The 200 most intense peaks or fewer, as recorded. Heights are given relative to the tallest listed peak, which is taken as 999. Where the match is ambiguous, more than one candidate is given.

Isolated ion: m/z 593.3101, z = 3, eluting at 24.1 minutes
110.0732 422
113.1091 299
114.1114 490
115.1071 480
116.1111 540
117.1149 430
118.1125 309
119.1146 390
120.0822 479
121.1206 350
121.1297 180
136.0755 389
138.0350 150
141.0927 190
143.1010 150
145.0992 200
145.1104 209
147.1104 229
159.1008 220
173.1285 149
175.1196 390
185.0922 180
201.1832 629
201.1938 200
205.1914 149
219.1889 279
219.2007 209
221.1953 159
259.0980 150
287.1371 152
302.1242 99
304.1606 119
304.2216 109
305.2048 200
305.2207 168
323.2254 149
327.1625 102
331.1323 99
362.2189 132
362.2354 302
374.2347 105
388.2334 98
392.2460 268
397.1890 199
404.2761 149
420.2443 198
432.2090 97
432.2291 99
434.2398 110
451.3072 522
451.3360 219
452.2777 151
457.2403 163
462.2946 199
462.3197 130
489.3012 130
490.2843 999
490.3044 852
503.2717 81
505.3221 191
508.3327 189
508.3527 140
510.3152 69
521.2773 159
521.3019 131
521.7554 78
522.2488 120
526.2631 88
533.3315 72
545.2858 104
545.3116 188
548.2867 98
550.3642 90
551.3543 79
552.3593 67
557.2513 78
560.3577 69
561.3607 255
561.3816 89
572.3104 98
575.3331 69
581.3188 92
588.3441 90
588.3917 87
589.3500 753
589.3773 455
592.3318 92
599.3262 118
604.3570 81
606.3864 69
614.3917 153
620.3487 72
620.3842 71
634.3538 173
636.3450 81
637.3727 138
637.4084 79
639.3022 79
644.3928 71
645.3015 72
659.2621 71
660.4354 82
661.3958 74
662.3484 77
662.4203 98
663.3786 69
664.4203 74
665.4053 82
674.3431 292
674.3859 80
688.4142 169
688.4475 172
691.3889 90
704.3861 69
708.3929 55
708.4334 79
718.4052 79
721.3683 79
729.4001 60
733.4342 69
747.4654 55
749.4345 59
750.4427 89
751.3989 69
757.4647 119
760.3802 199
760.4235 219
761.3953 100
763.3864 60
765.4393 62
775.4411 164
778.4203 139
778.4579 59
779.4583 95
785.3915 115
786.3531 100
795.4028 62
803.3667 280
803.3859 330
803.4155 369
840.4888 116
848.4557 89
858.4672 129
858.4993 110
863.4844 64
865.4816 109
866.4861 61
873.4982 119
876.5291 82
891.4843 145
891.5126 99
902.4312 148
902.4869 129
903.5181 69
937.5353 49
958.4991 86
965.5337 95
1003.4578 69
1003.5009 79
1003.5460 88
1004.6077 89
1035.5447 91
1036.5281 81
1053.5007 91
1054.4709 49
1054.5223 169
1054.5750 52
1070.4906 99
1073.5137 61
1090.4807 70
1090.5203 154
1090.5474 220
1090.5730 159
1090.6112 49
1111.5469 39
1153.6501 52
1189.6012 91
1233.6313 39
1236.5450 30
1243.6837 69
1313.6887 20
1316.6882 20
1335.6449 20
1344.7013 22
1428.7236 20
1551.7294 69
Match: (+304.21)-GQVVSTVEEIQER
Chance of being right: 99%
Modified residues: an iTRAQ 8-plex tag on the N-terminus
Molecular formula: C68[13C]7H128N21[15N]O27
Error: -24.7 ppm
Intensity explained: 29%
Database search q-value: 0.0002
Peak identities: b2 = 490.2843; b3 = 589.3500; reporter = 116.1111; reporter = 114.1114; reporter = 115.1071; reporter = 117.1149; y1 = 175.1196; reporter = 119.1146; reporter = 121.1206; y6 = 803.3859; reporter = 118.1125; b1 = 362.2354; reporter = 113.1091; y5 = 674.3431; a3 = 561.3607; y9 = 1090.5474; a2 = 462.2946; y4 = 545.3116; b4 = 688.4142; y2-NH3 = 287.1371; y2 = 304.1606; b5-H2O = 757.4647; y6-H2O = 785.3915; b6-H2O = 858.4993; y6-NH3 = 786.3531; y10 = 1189.6012; a4 = 660.4354; y8 = 1003.5009; y9-NH3 = 1073.5137

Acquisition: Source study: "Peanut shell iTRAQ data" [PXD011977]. The sample was prepared from Arachis hypogaea. Experimental condition: run type: fraction series; material: shell; extract: high-pH reversed-phase peptide fraction; itraq channels: mixed treatment conditions. Proteolytic enzyme: trypsin. Instrument of acquisition: TripleTOF 5600.